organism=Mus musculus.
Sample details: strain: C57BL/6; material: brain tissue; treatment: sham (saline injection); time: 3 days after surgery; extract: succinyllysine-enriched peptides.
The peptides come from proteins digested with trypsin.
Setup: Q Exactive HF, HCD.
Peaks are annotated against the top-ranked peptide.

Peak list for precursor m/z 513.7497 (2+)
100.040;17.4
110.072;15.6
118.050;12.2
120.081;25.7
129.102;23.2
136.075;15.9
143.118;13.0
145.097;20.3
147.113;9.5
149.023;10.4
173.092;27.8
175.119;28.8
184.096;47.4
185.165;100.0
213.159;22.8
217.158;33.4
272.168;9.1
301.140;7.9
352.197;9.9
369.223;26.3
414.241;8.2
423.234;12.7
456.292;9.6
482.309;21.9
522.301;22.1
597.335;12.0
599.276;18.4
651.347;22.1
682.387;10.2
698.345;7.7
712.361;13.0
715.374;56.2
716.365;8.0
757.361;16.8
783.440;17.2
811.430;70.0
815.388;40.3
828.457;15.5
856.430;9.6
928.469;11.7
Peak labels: {"120.081": "immonium F", "175.119": "y1", "423.234": "y3", "522.301": "y4", "651.347": "y5"}
Candidate sequences:
- M[Oxidation]K[Succinyl]EVFTR, possible